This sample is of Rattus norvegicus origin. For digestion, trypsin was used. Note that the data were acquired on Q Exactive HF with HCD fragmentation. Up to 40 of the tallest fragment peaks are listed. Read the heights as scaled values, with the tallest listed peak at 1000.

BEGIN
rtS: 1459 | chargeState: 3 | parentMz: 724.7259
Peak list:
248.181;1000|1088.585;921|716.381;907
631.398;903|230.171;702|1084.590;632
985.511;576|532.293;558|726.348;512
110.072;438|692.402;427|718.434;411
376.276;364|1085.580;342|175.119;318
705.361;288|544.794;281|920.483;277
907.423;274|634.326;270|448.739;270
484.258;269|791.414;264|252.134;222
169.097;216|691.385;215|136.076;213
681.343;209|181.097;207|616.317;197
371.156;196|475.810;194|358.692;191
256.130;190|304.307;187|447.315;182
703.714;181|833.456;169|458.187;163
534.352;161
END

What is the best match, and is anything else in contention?
[TMT6plex]-SSQPSPTAVPASDSPSAK[TMT6plex]
Confidence: near certain, 99%
Runners-up: none

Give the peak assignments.
1088.585: y(9)
716.381: b(5)
631.398: y(4)
230.171: whole tag
1084.590: b(9)
985.511: b(8)
532.293: b(3)
718.434: y(5)
376.276: y(1)
544.794: y(9)²⁺
920.483: y(7)
169.097: int. PA
371.156: int. PASD
256.130: int. PAS
447.315: y(2)
833.456: y(6)
458.187: int. PASDS
534.352: y(3)

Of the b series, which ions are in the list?
b3, b5, b8 and b9.

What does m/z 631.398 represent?
m/z 631.398 = y(4); the last 4 residues (PSAK), charge 1+.

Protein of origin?
MAP7 domain-containing protein 1 (Map7d1, A0A8I5ZM56), residues 114 to 131.

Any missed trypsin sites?
No site was missed.